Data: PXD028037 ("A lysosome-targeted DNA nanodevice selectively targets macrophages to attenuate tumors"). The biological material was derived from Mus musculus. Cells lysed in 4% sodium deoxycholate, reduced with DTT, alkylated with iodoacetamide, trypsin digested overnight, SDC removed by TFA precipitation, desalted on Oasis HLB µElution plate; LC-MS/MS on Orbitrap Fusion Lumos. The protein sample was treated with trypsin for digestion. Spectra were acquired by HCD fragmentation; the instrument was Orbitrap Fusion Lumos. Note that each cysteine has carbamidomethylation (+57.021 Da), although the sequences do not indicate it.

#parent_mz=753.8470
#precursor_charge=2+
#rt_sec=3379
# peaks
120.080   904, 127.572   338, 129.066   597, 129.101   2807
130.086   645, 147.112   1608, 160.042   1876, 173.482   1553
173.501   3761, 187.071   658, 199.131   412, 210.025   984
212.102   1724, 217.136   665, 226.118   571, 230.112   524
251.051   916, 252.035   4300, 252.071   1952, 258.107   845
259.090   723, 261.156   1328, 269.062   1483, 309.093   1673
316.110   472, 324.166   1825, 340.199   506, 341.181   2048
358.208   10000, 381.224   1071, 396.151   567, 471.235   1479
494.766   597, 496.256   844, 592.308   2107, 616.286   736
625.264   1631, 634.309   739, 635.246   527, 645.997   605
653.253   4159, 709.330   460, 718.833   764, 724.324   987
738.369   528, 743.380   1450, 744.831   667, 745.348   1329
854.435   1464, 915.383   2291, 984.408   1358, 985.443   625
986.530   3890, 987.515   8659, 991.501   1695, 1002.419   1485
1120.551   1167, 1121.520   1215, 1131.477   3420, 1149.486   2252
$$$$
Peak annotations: 147.112 [y1 +K], 261.156 [y2 +N], 358.208 [y3 +P], 592.308 [y5 +SF], 854.435 [y7 +VY], 991.501 [y8 +H], 496.256 [y8^2], 1120.551 [y9 +E], 129.066 [b2 +AG], 258.107 [b3 +E], 653.253 [b6 +EEH], 915.383 [b8 +VY], 1002.419 [b9 +S], 1149.486 [b10 +F], 129.101 [y1-18], 130.086 [y1-17], 340.199 [y3-18], 341.181 [y3-17], 616.286 [y10-18^2], 709.330 [y12-18^2], 635.246 [b6-18], 984.408 [b9-18], 1131.477 [b10-18], 230.112 [a3], 187.071 [int. GE], 212.102 [int. PN], 259.090 [int. EE], 396.151 [int. EEH], 120.080 [imm F]
Ranked matches: {"AGEEEHVYSFPNK": "very strong, 99%"}
Modifications: none
Formula: C67H95N17O23
Monoisotopic mass: 1505.6787 Da
Error: +0.5 ppm
Share of listed intensity explained: 50%
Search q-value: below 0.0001
Protein match: Paxillin (Pxn, Q8VI36)
Protein positions: 111-123
Order taken from the database: A1-G2, V7-Y8